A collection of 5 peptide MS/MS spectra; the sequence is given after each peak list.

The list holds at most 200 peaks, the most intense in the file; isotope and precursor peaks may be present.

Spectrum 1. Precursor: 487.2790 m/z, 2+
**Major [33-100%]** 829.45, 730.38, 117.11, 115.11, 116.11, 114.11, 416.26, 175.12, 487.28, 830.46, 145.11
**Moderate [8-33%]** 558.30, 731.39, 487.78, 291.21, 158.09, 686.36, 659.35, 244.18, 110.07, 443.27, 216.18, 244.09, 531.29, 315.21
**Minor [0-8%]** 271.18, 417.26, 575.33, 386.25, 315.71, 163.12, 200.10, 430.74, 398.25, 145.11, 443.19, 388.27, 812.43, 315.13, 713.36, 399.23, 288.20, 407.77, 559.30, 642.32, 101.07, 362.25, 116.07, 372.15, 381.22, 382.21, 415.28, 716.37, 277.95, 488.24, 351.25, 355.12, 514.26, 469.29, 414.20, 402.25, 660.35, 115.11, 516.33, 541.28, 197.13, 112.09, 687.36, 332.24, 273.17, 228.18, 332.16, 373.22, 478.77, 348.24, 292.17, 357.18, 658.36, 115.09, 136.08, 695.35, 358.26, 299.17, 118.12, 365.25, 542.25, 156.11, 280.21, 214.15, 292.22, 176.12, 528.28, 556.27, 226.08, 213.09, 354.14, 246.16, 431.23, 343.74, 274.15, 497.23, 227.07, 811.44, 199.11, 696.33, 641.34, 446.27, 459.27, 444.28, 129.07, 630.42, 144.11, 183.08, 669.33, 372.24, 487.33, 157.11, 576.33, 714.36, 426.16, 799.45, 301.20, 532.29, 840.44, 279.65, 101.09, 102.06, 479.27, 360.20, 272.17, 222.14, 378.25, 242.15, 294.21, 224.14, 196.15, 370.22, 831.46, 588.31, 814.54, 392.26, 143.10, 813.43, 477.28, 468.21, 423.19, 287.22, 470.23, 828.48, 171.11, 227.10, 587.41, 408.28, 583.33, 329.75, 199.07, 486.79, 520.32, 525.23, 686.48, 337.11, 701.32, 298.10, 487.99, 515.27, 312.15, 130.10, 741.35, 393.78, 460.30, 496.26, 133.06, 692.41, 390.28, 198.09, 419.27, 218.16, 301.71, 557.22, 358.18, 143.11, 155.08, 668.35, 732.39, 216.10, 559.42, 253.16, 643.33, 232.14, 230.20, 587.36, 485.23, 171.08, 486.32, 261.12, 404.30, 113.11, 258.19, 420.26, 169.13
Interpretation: (itraq4)-VAQDQLR (prob. 99%)
PTMs: an iTRAQ 4-plex tag on the N-terminus; Theoretical neutral mass: 972.5474 Da; Matched intensity: 66%; Order not shown by the fragments: none
Fragment matches: 175.12 y1, 288.20 y2, 416.26 y3, 531.29 y4, 659.35 y5, 730.38 y6, 244.18 b1, 315.21 b2, 443.27 b3, 558.30 b4, 686.36 b5, 799.45 b6, 157.11 y1-H2O, 158.09 y1-NH3, 271.18 y2-NH3, 398.25 y3-H2O, 399.23 y3-NH3, 514.26 y4-NH3, 641.34 y5-H2O, 642.32 y5-NH3, 713.36 y6-NH3, 541.28 b4-NH3, 668.35 b5-H2O, 669.33 b5-NH3, 216.18 a1, 287.22 a2, 415.28 a3, 658.36 a5, 478.77 precursor-NH3²⁺, 487.28 precursor²⁺, 200.10 AQ internal, 214.15 QL-CO internal, 216.10 QD-CO internal, 242.15 QL internal, 244.09 QD internal, 315.13 AQD internal, 357.18 DQL internal, 372.15 QDQ internal, 443.19 AQDQ internal, 485.23 QDQL internal, 101.07 imm Q, 112.09 imm R-NH3, 145.11 tag ion, 114.11 tag reporter, 115.11 tag reporter, 115.11 tag reporter, 116.11 tag reporter, 117.11 tag reporter, 118.12 tag reporter iso1, 176.12 y1 iso1, 358.18 DQL internal iso1, 417.26 y3 iso1, 444.28 b3 iso1, 479.27 precursor-NH3²⁺ iso1, 487.78 precursor²⁺ iso1, 515.27 y4-NH3 iso1, 532.29 y4 iso1, 559.30 b4 iso1, 643.33 y5-NH3 iso1, 660.35 y5 iso1, 687.36 b5 iso1, 714.36 y6-NH3 iso1, 731.39 y6 iso1, 732.39 y6 iso2

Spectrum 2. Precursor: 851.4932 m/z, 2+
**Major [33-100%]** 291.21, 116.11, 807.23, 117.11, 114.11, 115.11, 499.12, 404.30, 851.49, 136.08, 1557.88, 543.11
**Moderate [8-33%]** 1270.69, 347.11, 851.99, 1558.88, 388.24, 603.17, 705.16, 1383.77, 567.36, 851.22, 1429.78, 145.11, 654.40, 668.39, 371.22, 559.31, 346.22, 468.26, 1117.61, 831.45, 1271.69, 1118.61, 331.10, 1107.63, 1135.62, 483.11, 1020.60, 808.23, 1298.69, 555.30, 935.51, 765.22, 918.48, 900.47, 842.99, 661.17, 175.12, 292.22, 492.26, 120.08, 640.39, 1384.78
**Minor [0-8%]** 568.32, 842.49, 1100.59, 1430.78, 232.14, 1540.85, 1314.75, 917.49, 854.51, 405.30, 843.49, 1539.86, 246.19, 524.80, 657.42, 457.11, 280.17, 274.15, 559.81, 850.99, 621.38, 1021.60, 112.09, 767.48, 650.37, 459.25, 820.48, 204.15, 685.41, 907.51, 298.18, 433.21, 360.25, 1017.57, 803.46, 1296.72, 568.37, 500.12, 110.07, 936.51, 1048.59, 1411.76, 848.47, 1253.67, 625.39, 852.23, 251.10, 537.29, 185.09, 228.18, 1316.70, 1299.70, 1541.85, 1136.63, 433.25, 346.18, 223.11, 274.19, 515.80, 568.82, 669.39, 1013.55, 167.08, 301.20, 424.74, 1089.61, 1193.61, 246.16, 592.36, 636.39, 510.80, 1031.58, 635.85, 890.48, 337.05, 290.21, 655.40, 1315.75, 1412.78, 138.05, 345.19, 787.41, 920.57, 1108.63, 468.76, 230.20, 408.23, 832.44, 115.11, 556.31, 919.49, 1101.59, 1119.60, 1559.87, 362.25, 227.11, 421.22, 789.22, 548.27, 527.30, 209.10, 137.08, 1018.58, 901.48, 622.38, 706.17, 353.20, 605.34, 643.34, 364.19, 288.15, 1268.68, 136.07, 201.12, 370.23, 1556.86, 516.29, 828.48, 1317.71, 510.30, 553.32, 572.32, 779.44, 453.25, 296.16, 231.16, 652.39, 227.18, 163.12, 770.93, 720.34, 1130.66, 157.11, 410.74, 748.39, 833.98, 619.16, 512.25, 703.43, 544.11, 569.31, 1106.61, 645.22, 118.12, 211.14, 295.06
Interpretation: (itraq4)-SRPSLYSLSYIK(itraq4) (prob. 99%)
PTMs: an iTRAQ 4-plex tag on the N-terminus and an iTRAQ 4-plex tag on K12; Theoretical neutral mass: 1700.9705 Da; Matched intensity: 61%; Protein's organism: Mus musculus; Order not shown by the fragments: P3-S4
Fragment matches: 291.21 y1, 404.30 y2, 567.36 y3, 654.40 y4, 767.48 y5, 854.51 y6, 1017.57 y7, 1130.66 y8, 1314.75 y10, 232.14 b1, 388.24 b2, 572.32 b4, 685.41 b5, 848.47 b6, 424.74 b6²⁺, 935.51 b7, 468.26 b7²⁺, 1048.59 b8, 524.80 b8²⁺, 1135.62 b9, 568.32 b9²⁺, 1298.69 b10, 1411.76 b11, 274.19 y1-NH3, 636.39 y4-H2O, 1296.72 y10-H2O, 370.23 b2-H2O, 371.22 b2-NH3, 555.30 b4-NH3, 668.39 b5-NH3, 831.45 b6-NH3, 917.49 b7-H2O, 918.48 b7-NH3, 459.25 b7-H2O²⁺, 515.80 b8-H2O²⁺, 1117.61 b9-H2O, 559.31 b9-H2O²⁺, 204.15 a1, 360.25 a2, 657.42 a5, 820.48 a6, 907.51 a7, 1020.60 a8, 1107.63 a9, 1270.69 a10, 1383.77 a11, 842.49 precursor-H2O²⁺, 851.49 precursor²⁺, 167.08 PS-H2O internal, 185.09 PS internal, 201.12 SL internal, 223.11 YS-CO internal, 251.10 YS internal, 280.17 PSL-H2O internal, 288.15 SLS internal, 298.18 PSL internal, 346.18 SLY-H2O internal, 364.19 SLY internal, 548.27 PSLYS internal, 112.09 imm R-NH3, 136.08 imm Y, 145.11 tag ion, 114.11 tag reporter, 115.11 tag reporter, 115.11 tag reporter, 116.11 tag reporter, 117.11 tag reporter, 118.12 tag reporter iso1, 137.08 imm Y iso1, 292.22 y1 iso1, 405.30 y2 iso1, 468.76 b7²⁺ iso1, 516.29 b8-H2O²⁺ iso1, 559.81 b9-H2O²⁺ iso1, 568.37 y3 iso1, 568.82 b9²⁺ iso1, 569.31 b9²⁺ iso2, 655.40 y4 iso1, 669.39 b5-NH3 iso1, 832.44 b6-NH3 iso1, 842.99 precursor-H2O²⁺ iso1, 843.49 precursor-H2O²⁺ iso2, 851.99 precursor²⁺ iso1, 919.49 b7-NH3 iso1, 936.51 b7 iso1, 1021.60 a8 iso1, 1108.63 a9 iso1, 1118.61 b9-H2O iso1, 1136.63 b9 iso1, 1271.69 a10 iso1, 1299.70 b10 iso1, 1315.75 y10 iso1, 1384.78 a11 iso1

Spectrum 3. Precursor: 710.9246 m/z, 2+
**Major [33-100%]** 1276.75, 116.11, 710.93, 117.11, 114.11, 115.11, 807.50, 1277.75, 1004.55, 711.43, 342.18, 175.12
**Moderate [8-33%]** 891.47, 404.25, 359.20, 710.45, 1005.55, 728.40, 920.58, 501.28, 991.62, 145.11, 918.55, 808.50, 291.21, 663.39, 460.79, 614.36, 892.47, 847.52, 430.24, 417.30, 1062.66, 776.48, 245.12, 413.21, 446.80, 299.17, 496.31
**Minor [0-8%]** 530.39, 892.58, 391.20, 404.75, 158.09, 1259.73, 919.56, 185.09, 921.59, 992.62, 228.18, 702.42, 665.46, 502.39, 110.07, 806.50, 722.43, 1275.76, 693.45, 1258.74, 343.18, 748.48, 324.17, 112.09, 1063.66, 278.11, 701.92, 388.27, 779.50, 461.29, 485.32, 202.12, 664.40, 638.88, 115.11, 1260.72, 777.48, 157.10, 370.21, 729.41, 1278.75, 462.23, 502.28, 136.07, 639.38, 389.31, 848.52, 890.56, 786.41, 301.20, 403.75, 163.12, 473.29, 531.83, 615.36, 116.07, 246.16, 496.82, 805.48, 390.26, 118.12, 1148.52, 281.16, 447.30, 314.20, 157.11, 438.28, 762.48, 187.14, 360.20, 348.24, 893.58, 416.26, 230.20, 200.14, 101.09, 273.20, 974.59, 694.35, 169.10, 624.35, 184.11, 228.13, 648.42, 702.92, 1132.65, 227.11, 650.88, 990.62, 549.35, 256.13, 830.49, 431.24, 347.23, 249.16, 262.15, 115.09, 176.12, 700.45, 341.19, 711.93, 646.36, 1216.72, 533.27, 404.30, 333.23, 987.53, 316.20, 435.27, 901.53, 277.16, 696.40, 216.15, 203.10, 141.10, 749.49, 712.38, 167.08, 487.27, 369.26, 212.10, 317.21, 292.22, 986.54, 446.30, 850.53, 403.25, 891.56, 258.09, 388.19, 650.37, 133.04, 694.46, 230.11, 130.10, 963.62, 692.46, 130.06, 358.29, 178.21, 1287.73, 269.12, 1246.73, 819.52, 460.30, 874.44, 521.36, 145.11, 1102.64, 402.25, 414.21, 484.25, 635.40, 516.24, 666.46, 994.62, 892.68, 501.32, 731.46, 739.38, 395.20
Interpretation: (itraq4)-K(itraq4)LYNIAAPSR (prob. 90%)
PTMs: an iTRAQ 4-plex tag on the N-terminus and an iTRAQ 4-plex tag on K1; Theoretical neutral mass: 1419.8442 Da; Matched intensity: 69%; Protein's organism: Mus musculus; Order not shown by the fragments: none
Fragment matches: 175.12 y1, 262.15 y2, 359.20 y3, 430.24 y4, 501.28 y5, 614.36 y6, 728.40 y7, 891.47 y8, 1004.55 y9, 417.30 b1, 530.39 b2, 693.45 b3, 807.50 b4, 920.58 b5, 460.79 b5²⁺, 991.62 b6, 496.31 b6²⁺, 1062.66 b7, 531.83 b7²⁺, 1246.73 b9, 157.11 y1-H2O, 158.09 y1-NH3, 245.12 y2-NH3, 341.19 y3-H2O, 342.18 y3-NH3, 413.21 y4-NH3, 484.25 y5-NH3, 299.17 y6-NH3²⁺, 874.44 y8-NH3, 986.54 y9-H2O, 987.53 y9-NH3, 974.59 b6-NH3, 389.31 a1, 502.39 a2, 665.46 a3, 779.50 a4, 892.58 a5, 963.62 a6, 701.92 precursor-H2O²⁺, 702.42 precursor-NH3²⁺, 710.93 precursor²⁺, 141.10 AP-CO internal, 157.10 PS-CO internal, 167.08 PS-H2O internal, 169.10 AP internal, 185.09 PS internal, 200.14 NI-CO internal, 228.13 NI internal, 249.16 LY-CO internal, 256.13 APS internal, 277.16 LY internal, 278.11 YN internal, 370.21 NIAA internal, 391.20 LYN internal, 462.23 YNIA internal, 112.09 imm R-NH3, 136.07 imm Y, 145.11 tag ion, 114.11 tag reporter, 115.11 tag reporter, 115.11 tag reporter, 116.11 tag reporter, 117.11 tag reporter, 118.12 tag reporter iso1, 176.12 y1 iso1, 343.18 y3-NH3 iso1, 360.20 y3 iso1, 414.21 y4-NH3 iso1, 431.24 y4 iso1, 461.29 b5²⁺ iso1, 496.82 b6²⁺ iso1, 502.28 y5 iso1, 615.36 y6 iso1, 666.46 a3 iso1, 694.46 b3 iso1, 702.92 precursor-NH3²⁺ iso1, 711.43 precursor²⁺ iso1, 711.93 precursor²⁺ iso2, 729.41 y7 iso1, 808.50 b4 iso1, 892.47 y8 iso1, 921.59 b5 iso1, 992.62 b6 iso1, 1005.55 y9 iso1, 1063.66 b7 iso1

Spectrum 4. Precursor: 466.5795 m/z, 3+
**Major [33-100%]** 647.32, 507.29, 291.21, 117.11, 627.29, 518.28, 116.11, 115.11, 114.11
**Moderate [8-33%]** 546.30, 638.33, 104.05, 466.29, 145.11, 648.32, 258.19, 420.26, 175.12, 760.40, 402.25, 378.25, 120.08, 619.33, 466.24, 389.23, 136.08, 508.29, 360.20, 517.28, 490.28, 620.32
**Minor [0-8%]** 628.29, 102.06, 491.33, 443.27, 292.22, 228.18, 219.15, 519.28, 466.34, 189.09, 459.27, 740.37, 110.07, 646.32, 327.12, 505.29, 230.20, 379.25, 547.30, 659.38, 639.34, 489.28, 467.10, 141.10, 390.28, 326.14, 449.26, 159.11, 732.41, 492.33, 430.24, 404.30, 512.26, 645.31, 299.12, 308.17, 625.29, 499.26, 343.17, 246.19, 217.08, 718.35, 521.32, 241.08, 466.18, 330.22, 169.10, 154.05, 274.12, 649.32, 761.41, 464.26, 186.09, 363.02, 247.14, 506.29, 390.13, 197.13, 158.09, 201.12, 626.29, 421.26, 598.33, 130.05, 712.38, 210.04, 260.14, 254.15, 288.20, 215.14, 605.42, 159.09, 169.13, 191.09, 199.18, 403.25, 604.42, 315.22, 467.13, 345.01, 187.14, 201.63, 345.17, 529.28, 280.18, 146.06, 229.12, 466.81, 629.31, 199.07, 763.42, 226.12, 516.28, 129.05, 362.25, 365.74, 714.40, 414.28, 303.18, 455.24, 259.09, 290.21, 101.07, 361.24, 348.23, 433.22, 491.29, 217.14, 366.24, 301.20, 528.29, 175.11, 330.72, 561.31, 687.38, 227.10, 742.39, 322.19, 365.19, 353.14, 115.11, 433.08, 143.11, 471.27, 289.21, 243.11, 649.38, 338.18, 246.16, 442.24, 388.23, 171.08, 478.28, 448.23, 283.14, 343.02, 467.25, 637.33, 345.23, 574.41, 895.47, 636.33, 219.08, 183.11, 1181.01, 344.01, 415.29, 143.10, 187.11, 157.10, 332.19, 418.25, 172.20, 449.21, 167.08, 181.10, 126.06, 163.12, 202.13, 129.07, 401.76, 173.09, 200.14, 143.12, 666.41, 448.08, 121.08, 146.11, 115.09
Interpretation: (itraq4)-LMEEIMSEK(itraq4) (prob. 99%)
PTMs: an iTRAQ 4-plex tag on the N-terminus and an iTRAQ 4-plex tag on K9; Theoretical neutral mass: 1396.7186 Da; Matched intensity: 59%; Protein's organism: Mus musculus; Order not shown by the fragments: none
Fragment matches: 291.21 y1, 420.26 y2, 507.29 y3, 254.15 y3²⁺, 638.33 y4, 258.19 b1, 389.23 b2, 518.28 b3, 647.32 b4, 760.40 b5, 402.25 y2-H2O, 489.28 y3-H2O, 620.32 y4-H2O, 629.31 b4-H2O, 742.39 b5-H2O, 230.20 a1, 361.24 a2, 490.28 a3, 619.33 a4, 732.41 a5, 189.09 SE-CO internal, 191.09 MS-CO internal, 199.07 SE-H2O internal, 217.08 SE internal, 219.08 MS internal, 241.08 EE-H2O internal, 259.09 EE internal, 390.13 MEE internal, 102.06 imm E, 104.05 imm M, 145.11 tag ion, 114.11 tag reporter, 115.11 tag reporter, 115.11 tag reporter, 116.11 tag reporter, 117.11 tag reporter, 146.11 tag ion iso1, 292.22 y1 iso1, 403.25 y2-H2O iso1, 421.26 y2 iso1, 508.29 y3 iso1, 519.28 b3 iso1, 639.34 y4 iso1, 648.32 b4 iso1, 761.41 b5 iso1

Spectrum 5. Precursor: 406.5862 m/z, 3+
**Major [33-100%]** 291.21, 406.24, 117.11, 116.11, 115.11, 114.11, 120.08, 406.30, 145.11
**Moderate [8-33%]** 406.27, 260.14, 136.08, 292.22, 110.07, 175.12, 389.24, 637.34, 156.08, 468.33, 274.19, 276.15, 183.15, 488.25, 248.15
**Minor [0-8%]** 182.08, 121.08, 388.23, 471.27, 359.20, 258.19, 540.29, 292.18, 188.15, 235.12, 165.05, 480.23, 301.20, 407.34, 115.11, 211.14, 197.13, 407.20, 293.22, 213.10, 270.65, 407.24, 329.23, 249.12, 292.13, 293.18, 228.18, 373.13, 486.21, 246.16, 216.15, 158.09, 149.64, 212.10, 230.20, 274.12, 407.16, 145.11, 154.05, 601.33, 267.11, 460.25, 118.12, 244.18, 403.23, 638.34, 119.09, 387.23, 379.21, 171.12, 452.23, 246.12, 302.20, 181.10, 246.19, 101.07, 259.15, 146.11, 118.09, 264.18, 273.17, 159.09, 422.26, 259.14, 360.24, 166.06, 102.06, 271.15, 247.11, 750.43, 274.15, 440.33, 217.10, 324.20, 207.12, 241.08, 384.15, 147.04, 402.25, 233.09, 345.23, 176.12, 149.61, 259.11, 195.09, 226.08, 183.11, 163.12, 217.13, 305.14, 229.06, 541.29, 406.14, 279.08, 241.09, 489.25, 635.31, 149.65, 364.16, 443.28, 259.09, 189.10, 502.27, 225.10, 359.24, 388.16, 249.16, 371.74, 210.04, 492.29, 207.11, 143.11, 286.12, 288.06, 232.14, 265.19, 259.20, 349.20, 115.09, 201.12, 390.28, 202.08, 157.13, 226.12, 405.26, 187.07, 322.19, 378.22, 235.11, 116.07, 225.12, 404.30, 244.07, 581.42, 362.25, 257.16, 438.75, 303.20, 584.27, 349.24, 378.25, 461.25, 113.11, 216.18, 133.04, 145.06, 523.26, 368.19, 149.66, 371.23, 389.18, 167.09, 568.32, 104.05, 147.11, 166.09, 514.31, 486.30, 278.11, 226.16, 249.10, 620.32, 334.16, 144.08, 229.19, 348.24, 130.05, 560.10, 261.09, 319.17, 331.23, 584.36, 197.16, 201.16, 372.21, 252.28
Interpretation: (itraq4)-LPLLPHEVR (prob. 99%)
PTMs: an iTRAQ 4-plex tag on the N-terminus; Theoretical neutral mass: 1216.7414 Da; Matched intensity: 36%; Protein's organism: Mus musculus; Order not shown by the fragments: P2-L3
Fragment matches: 175.12 y1, 274.19 y2, 403.23 y3, 540.29 y4, 270.65 y4²⁺, 637.34 y5, 319.17 y5²⁺, 750.43 y6, 258.19 b1, 468.33 b3, 581.42 b4, 158.09 y1-NH3, 257.16 y2-NH3, 523.26 y4-NH3, 620.32 y5-NH3, 230.20 a1, 440.33 a3, 102.06 imm E, 110.07 imm H, 145.11 tag ion, 114.11 tag reporter, 115.11 tag reporter, 115.11 tag reporter, 116.11 tag reporter, 117.11 tag reporter, 118.12 tag reporter iso1, 146.11 tag ion iso1, 176.12 y1 iso1, 271.15 y4²⁺ iso1, 541.29 y4 iso1, 638.34 y5 iso1

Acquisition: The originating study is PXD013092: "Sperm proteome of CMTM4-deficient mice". The sample is from Mus musculus. Conditions of this sample: material: sperm; itraq mix: Cmtm4 knockout and wild type. Peptides were produced with trypsin as the protease. The spectra were recorded on Q Exactive.